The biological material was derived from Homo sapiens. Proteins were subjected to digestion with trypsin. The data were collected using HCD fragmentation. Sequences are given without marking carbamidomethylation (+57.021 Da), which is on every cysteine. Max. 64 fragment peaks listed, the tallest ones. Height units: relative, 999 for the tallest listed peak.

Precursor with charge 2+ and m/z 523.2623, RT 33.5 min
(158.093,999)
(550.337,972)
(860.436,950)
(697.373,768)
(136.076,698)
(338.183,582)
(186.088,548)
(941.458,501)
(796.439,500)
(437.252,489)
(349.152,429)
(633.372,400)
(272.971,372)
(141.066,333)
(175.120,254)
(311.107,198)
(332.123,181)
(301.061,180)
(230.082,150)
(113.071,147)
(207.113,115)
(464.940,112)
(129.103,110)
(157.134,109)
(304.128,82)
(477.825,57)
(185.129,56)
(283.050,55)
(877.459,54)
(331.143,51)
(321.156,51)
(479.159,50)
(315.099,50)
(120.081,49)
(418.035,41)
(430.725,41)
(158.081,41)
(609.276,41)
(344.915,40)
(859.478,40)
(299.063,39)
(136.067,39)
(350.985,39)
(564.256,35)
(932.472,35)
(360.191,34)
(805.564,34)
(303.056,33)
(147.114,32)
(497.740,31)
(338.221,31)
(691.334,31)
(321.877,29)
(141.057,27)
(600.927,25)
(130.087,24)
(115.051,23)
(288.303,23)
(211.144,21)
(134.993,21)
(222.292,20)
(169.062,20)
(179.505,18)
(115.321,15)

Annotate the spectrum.
a2+ (158.093), y4+ (550.337), y6+ (860.436), y5+ (697.373), Imm-Y (136.076), y2+ (338.183), b2+ (186.088), y6-CH4SO+ (796.439), y3+ (437.252), b3+ (349.152), y5-CH4SO+ (633.372), y1+ (175.120), YM[Oxidation] internal (311.107), b3-NH3+ (332.123), b3-H2O+ (331.143), a3+ (321.156), b4-NH3+ (479.159), y6++ (430.725), b5+ (609.276), b2-NH3+ (169.062)

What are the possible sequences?
1. NAYM[Oxidation]LVYR, 99%

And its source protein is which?
Ubiquitin carboxyl-terminal hydrolase 48 (USP48, Q86UV5), residues 412 to 419.

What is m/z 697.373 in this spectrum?
The ion at m/z 697.373 is y5+, corresponding to the last 5 residues (MLVYR), charge 1+.

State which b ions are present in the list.
b2, b3 and b5.

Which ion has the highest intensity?
Ion: a2+. m/z: 158.093. Corresponds to the first 2 residues (NA), charge 1+, minus CO.